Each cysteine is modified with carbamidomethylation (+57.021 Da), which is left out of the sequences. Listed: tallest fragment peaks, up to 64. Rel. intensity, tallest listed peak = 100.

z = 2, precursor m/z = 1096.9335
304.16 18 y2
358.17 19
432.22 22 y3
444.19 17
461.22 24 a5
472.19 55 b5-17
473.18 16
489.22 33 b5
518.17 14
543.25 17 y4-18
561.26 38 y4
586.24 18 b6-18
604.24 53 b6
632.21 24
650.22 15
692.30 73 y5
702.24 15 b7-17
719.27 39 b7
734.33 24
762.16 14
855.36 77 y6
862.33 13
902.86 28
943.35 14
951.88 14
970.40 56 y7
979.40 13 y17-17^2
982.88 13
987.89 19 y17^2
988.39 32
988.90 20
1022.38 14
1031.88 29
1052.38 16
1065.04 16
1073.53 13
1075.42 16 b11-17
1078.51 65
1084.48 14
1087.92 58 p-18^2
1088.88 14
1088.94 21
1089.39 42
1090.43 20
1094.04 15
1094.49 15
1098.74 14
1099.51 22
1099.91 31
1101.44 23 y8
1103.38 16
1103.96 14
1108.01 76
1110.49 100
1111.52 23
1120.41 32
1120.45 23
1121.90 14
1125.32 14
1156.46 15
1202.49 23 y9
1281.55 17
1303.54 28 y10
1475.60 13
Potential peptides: {"SMGNVDDGNTTMDYMEQER": "firm, 99%"}
Modifications: none
Elemental formula: C85H133N25O37S3
Theoretical neutral mass: 2191.8456 Da
Error: +3.1 ppm
Precursor neutral mass: 2191.852 Da

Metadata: The biological material was derived from Adineta vaga. Digestion: trypsin. The spectra were recorded on timsTOF Pro.